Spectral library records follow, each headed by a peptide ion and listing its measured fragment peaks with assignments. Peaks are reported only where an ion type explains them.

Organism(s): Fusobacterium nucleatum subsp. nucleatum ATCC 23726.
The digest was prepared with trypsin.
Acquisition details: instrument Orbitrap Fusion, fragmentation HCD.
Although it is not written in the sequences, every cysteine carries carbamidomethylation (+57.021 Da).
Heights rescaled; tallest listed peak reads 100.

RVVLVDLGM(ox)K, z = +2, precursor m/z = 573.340
129.1014, 31 "y1-H2O"
130.0855, 11 "y1-NH3"
147.1119, 18 "y1"
230.1494, 8 "y2-CH4SO"
287.1691, 7 "y3-CH4SO"
294.1442, 6 "y2"
351.1690, 6 "y3"
400.2564, 24 "y4-CH4SO"
464.2558, 14 "y4"
468.3289, 5 "b4"
539.4025, 4 "a5"
541.3414, 100 "precursor-CH4SO++"
567.3959, 6 "b5"
579.2713, 3 "y5"
665.3854, 4 "b6-NH3"
682.4274, 64 "b6"
795.5057, 8 "b7"
852.5341, 24 "b8"
935.5663, 8 "b9-CH4SO"
999.5699, 4 "b9"
Reliability: high, 99%

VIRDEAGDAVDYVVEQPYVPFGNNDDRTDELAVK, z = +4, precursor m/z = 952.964
229.1187, 14 "int. VE"
233.1287, 24 "int. PY-CO"
240.0988, 9 "int. EQ-H2O"
246.1826, 13 "y2"
251.1036, 10 "int. DY-CO"
258.1098, 14 "int. EQ"
261.1242, 68 "int. PY"
279.0996, 10 "int. DY"
317.2201, 11 "y3"
357.1789, 12 "int. VEQ"
360.1927, 29 "int. PYV"
378.1677, 10 "int. VDY"
430.2983, 7 "y4"
464.2290, 14 "b9++"
559.3486, 12 "y5"
571.2804, 38 "b11++"
652.8067, 17 "b12++"
845.9084, 82 "y15++"
856.4149, 40 "b8"
895.4312, 11 "y16++"
927.4553, 35 "b9"
931.5237, 8 "y8"
976.9899, 8 "y17++"
1016.9917, 8 "y18-NH3++"
1017.4856, 12 "y18-NH3++ isotope"
1025.4985, 70 "y18++"
1028.5391, 10 "y9-H2O"
1046.5496, 9 "y9"
1080.5062, 10 "y19-H2O++"
1081.0138, 24 "y19-NH3++"
1141.5493, 100 "b11"
1154.0389, 9 "y20++"
1203.5604, 7 "y21++"
1304.6079, 49 "b12"
1403.6801, 35 "b13"
1446.6736, 15 "y13"
1690.7999, 54 "y15"
Reliability: high, 99%